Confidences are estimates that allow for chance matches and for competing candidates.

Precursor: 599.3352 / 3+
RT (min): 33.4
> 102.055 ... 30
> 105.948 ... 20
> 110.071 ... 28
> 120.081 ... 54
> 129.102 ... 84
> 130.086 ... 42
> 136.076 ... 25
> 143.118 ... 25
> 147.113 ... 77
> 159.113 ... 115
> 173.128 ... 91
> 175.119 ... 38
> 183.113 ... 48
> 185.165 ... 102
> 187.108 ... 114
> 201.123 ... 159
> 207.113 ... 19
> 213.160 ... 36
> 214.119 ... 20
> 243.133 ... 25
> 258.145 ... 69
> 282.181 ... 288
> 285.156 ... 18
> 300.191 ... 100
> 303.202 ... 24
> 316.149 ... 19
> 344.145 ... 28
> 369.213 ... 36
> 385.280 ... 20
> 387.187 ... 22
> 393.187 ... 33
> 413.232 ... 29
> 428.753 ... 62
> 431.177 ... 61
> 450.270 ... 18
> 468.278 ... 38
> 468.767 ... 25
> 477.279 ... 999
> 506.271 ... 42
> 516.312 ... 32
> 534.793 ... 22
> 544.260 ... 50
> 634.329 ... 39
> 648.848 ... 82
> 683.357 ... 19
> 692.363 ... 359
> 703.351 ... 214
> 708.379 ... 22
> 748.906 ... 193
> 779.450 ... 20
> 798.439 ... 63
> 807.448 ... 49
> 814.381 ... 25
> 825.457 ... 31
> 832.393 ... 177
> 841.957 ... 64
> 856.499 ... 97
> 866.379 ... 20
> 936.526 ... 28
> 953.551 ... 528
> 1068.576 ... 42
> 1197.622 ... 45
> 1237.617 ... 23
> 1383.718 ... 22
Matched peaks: 147.113 y(1) | 303.202 y(3) | 856.499 y(8) | 428.753 y(8)²⁺ | 953.551 y(9) | 477.279 y(9)²⁺ | 1068.576 y(10) | 534.793 y(10)²⁺ | 1197.622 y(11) | 648.848 y(12)²⁺ | 1383.718 y(13) | 692.363 y(13)²⁺ | 748.906 y(14)²⁺ | 798.439 y(15)²⁺ | 841.957 y(16)²⁺ | 201.123 b(2) | 300.191 b(3) | 129.102 y(1)-H2O | 130.086 y(1)-NH3 | 936.526 y(9)-NH3 | 468.278 y(9)-H2O²⁺ | 468.767 y(9)-NH3²⁺ | 683.357 y(13)-H2O²⁺ | 183.113 b(2)-H2O | 282.181 b(3)-H2O | 173.128 a(2) | 159.113 int. SV-CO | 185.165 int. VI-CO | 187.108 int. SV | 213.160 int. VI | 316.149 int. SVE | 344.145 int. VED | 431.177 int. SVED | 102.055 immonium E
Best hit: LSVISVEDPPQRTAGVK
Est. probability: 99%
Mods: none; Calculated mass: 1794.9840 Da; Intensity explained: 77%; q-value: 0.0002; From protein: Electron transfer flavoprotein subunit beta (ETFB, P38117); Position in protein: 222-238; Neutral mass: 1794.984 Da; Stretches of unproven order: P10-A14, G15-V16

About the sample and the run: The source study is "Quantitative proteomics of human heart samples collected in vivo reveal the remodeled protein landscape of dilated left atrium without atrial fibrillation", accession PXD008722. Material from Homo sapiens was analysed. The sample: material: right atrium biopsy; clinical group: mitral valve regurgitation; fraction: 1. The digestion used trypsin. The peptide ions were fragmented by HCD; the mass spectrometer was Q Exactive.